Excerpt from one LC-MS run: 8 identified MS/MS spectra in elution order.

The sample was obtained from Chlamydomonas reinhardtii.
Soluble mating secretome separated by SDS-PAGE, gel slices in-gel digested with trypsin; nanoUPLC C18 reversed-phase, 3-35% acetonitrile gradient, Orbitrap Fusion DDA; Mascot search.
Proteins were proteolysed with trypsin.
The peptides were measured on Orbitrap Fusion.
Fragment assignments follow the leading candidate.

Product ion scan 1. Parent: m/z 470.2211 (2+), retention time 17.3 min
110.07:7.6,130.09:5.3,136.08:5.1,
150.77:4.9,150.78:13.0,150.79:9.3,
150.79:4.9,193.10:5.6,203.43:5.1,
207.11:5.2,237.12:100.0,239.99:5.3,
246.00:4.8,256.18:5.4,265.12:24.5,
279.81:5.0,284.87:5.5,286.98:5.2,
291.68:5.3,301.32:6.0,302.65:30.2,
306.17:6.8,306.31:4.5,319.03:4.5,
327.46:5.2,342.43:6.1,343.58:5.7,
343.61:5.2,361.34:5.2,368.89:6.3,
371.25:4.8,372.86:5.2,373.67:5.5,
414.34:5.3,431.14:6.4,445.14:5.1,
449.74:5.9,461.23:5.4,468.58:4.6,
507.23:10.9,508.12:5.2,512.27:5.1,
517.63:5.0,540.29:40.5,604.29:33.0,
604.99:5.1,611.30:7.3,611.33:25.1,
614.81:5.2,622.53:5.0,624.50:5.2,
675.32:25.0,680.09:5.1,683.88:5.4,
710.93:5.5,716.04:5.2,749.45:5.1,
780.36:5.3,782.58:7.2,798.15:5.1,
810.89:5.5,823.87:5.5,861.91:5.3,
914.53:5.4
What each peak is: 507.23 y4 | 604.29 y5 | 302.65 y5²⁺ | 675.32 y6 | 265.12 b2 | 540.29 y5-CH4SO | 611.33 y6-CH4SO | 237.12 a2 | 136.08 Y immonium
Likeliest peptide: TYAPANM(+15.99)R (0.90)

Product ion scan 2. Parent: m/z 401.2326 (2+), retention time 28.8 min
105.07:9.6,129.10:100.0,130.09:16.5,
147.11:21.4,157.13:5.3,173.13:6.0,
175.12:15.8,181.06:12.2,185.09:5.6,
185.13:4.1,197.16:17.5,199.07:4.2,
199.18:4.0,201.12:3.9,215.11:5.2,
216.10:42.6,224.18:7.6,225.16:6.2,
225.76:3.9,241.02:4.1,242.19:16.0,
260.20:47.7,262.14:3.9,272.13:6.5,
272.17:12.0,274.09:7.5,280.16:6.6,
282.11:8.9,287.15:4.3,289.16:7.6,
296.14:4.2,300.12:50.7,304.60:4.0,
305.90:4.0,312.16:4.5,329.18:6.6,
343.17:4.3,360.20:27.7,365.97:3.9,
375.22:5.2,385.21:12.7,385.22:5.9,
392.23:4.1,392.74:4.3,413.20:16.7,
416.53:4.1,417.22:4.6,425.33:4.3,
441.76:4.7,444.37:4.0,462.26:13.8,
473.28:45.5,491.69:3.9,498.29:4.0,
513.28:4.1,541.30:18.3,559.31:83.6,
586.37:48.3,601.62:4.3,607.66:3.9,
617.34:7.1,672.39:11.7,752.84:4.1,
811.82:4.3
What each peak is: 175.12 y1 | 289.16 y3 | 360.20 y4 | 473.28 y5 | 586.37 y6 | 216.10 b2 | 329.18 b3 | 215.11 y2-NH3 | 272.13 y3-NH3 | 343.17 y4-NH3 | 199.07 b2-NH3 | 312.16 b3-NH3
Likeliest peptide: SQILAGGR (0.99)
Another precursor seems to contribute: KLPSDLK [z=2] - 147.11 y1 | 242.19 b2 | 260.20 y2 | 375.22 y3 | 462.26 y4 | 541.30 b5 | 559.31 y5 | 672.39 y6

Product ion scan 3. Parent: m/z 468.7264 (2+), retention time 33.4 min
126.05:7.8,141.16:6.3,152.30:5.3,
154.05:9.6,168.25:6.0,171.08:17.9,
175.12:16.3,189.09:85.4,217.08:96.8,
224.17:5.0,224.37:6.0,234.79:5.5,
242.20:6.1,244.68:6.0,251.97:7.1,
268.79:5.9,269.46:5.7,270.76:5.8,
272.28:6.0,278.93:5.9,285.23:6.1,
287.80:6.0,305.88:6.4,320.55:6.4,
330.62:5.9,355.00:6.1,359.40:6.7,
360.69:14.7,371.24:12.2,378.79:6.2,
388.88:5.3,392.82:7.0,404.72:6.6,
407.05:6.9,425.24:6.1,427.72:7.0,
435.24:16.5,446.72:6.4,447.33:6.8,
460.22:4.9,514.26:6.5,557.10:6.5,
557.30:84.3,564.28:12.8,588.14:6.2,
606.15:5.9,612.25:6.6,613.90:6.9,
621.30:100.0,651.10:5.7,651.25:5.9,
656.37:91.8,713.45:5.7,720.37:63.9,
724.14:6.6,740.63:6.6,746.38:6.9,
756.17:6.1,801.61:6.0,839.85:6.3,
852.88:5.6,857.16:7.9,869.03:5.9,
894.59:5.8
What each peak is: 175.12 y1 | 435.24 y3 | 564.28 y4 | 621.30 y5 | 720.37 y6 | 360.69 y6²⁺ | 217.08 b2 | 371.24 y3-CH4SO | 557.30 y5-CH4SO | 656.37 y6-CH4SO | 189.09 a2
Likeliest peptide: SEVGELM(+15.99)R (0.98)

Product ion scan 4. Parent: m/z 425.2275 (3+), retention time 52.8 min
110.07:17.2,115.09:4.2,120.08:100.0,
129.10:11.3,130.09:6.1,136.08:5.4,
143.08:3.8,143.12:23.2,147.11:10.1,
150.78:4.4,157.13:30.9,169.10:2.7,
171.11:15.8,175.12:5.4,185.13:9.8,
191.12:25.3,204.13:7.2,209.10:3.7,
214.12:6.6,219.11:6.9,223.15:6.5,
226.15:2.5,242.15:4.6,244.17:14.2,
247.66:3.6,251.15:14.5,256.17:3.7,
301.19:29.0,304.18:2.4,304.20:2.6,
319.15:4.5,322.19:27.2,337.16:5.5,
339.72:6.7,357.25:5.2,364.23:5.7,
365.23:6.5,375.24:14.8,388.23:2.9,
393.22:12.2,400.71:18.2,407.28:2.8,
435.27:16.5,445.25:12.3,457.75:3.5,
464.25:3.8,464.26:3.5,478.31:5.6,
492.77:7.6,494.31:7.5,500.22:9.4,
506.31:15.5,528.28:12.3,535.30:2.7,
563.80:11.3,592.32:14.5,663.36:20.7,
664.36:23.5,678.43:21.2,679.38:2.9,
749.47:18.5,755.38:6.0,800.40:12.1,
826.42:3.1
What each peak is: 147.11 y1 | 204.13 y2 | 301.19 y3 | 464.25 y4 | 800.40 y7 | 400.71 y7²⁺ | 492.77 y9²⁺ | 528.28 y10²⁺ | 563.80 y11²⁺ | 219.11 b2 | 129.10 y1-H2O | 130.09 y1-NH3 | 664.36 b7-H2O | 191.12 a2 | 115.09 internal-AA-CO | 143.08 internal-AA | 157.13 internal-AI-CO | 185.13 internal-AI | 209.10 internal-HA | 214.12 internal-AAA | 223.15 internal-IH-CO | 251.15 internal-IH | 256.17 internal-AAI | 322.19 internal-AIH | 337.16 internal-HAQ | 393.22 internal-AAIH | 500.22 internal-HAQY | 110.07 H immonium | 120.08 F immonium | 136.08 Y immonium
Likeliest peptide: FAAAIHAQYPGK (0.99)

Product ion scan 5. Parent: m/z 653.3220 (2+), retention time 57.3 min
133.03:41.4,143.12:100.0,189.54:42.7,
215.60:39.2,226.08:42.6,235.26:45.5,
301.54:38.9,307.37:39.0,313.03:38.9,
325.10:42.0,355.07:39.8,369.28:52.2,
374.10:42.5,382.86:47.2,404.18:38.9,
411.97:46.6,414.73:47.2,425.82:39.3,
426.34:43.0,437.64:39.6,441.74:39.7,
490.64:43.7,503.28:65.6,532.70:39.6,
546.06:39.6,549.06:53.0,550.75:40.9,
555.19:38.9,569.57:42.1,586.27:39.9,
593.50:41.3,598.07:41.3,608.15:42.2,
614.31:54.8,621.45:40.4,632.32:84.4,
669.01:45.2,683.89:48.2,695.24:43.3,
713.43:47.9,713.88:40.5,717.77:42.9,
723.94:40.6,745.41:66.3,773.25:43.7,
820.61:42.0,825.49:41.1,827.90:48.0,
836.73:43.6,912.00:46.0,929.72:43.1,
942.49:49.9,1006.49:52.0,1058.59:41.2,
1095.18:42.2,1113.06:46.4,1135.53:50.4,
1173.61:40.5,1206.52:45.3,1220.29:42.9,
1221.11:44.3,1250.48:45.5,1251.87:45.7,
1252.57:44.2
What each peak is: 503.28 y4 | 632.32 y5 | 745.41 y6 | 1006.49 y8 | 1135.53 y9 | 614.31 y5-H2O | 942.49 y8-CH4SO | 143.12 a2
Likeliest peptide: AVENM(+15.99)IEDLQK (0.99)

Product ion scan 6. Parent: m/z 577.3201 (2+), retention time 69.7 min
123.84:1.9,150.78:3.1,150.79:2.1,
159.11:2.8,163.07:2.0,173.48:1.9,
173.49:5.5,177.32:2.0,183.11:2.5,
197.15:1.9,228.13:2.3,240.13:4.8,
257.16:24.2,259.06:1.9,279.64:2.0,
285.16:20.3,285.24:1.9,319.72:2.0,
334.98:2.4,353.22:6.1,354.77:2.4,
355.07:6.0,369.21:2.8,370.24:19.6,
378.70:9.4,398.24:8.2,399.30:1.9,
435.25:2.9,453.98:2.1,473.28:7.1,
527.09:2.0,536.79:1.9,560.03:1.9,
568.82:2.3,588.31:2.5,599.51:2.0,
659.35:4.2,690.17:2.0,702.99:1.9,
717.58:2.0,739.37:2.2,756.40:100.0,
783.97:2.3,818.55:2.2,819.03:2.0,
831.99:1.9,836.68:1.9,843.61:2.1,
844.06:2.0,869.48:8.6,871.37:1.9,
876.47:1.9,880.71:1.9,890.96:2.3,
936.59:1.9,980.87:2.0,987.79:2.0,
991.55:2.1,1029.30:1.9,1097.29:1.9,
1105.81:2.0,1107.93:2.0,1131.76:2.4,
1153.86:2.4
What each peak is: 473.28 y4 | 588.31 y5 | 659.35 y6 | 756.40 y7 | 378.70 y7²⁺ | 869.48 y8 | 435.25 y8²⁺ | 285.16 b4 | 398.24 b5 | 739.37 y7-NH3 | 257.16 a4 | 370.24 a5 | 228.13 internal-GGL
Likeliest peptide: GGGLLPADIQGR (0.90)

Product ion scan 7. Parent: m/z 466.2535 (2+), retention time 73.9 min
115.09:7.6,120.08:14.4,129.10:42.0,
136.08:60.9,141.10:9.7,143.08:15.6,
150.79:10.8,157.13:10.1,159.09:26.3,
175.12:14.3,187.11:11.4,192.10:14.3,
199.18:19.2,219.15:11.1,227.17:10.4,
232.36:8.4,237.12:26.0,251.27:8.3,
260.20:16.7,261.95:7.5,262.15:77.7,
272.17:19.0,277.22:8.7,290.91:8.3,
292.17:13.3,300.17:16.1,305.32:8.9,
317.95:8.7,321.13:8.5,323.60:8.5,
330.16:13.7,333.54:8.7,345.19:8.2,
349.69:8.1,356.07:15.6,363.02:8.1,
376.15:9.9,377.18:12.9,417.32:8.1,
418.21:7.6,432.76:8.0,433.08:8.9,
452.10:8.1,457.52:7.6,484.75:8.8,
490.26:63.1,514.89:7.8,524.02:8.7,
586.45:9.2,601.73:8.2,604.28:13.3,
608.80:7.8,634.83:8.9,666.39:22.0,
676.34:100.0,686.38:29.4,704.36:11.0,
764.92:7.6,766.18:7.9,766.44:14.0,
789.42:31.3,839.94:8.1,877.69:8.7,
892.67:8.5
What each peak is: 175.12 y1 | 262.15 y2 | 377.18 y3 | 490.26 y4 | 676.34 y5 | 789.42 y6 | 143.08 b2 | 237.12 y4-NH3²⁺ | 330.16 y5-NH3²⁺ | 115.09 a2 | 159.09 W immonium
Likeliest peptide: AALWLDSR (0.99)

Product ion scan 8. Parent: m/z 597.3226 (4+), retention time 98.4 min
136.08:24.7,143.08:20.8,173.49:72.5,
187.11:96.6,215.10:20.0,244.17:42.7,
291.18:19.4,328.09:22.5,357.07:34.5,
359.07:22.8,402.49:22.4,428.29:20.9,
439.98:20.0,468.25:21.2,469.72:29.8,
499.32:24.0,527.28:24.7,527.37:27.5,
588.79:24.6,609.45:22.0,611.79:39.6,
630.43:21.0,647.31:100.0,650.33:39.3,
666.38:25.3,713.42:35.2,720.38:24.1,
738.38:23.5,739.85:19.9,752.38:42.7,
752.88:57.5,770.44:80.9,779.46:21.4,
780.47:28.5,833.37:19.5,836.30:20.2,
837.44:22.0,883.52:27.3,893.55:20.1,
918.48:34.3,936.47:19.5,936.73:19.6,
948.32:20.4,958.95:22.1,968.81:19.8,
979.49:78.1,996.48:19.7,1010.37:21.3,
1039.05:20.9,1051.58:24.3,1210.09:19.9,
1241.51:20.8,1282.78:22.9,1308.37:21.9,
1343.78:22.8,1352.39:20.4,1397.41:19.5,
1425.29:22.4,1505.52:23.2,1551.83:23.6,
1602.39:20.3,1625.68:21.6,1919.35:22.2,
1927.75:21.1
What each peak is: 244.17 y2 | 428.29 y4 | 499.32 y5 | 713.42 y7 | 770.44 y8 | 883.52 y9 | 611.79 b10²⁺ | 647.31 b11²⁺ | 752.38 b13²⁺ | 291.18 y6-NH3²⁺ | 918.48 y18-H2O²⁺ | 752.88 b13²⁺ isotope
Likeliest peptide: KKFEEAM(+15.99)DINAPLLGDVAALPK (0.90)